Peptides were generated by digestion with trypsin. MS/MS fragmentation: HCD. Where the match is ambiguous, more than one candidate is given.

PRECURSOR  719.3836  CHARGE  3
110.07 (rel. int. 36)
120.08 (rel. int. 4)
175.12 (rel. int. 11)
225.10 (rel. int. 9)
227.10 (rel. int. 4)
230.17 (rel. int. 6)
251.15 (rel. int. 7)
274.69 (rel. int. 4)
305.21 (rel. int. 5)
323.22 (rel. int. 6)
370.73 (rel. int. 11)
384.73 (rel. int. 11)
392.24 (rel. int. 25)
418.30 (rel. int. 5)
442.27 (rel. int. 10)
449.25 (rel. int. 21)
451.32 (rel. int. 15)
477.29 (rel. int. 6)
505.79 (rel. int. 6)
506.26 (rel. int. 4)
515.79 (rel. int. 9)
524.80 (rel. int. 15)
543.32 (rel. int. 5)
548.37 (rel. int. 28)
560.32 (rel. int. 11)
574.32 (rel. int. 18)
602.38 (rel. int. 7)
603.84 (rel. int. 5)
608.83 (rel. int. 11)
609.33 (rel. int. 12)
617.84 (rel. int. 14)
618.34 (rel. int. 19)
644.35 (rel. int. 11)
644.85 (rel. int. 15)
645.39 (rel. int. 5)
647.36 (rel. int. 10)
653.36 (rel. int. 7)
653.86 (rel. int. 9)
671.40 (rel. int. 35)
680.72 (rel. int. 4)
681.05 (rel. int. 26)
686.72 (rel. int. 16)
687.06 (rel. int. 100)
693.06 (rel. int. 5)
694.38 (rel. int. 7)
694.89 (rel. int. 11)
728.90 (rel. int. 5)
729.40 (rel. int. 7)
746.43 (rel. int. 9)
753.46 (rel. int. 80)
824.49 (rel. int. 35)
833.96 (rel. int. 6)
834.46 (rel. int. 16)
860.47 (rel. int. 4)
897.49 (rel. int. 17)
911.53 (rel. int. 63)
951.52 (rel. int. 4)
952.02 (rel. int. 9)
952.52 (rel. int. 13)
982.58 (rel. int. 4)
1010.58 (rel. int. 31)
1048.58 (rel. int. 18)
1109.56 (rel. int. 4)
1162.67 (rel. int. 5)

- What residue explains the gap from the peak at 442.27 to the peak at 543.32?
  Observed difference: 101.05. Matching residue: threonine (T). Residue mass: 101.05.

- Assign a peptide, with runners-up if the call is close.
  (+304.21)-SPIS(+79.97)PELHSAPLTPVAR
P(correct): 0.99

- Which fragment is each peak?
  y7 753.46
y9 911.53
imm. H 110.07
b4-H3PO4 671.40
y8 824.49
b7-H3PO4 1010.58
b1 392.24
b9-H3PO4 2+ iso1 618.34
y10 1048.58
b8-H3PO4 2+ 574.32
b6-H3PO4 897.49
parent-H3PO4 3+ 686.72
y10 2+ 524.80
b9-H3PO4 2+ 617.84
y1 175.12
y13 2+ iso1 694.89
y4 442.27
y10-H2O 2+ 515.79
internal-HS 225.10
b10-H3PO4 2+ iso1 653.86
y14-H3PO4 2+ iso1 729.40
b10-H3PO4 2+ 653.36
b3 602.38
y13 2+ 694.38
internal-LH 251.15
y16-H3PO4 2+ 833.96
intact tag 305.21
y14-H3PO4 2+ 728.90
y5 543.32
internal-PE 227.10

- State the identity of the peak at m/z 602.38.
  The ion at m/z 602.38 is b3, corresponding to the first 3 residues (SPI), charge 1+.

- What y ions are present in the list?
  y1, y4, y5, y7, y8, y9, y10 and y13.

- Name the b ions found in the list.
  b1 and b3.

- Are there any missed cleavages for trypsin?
  There are none.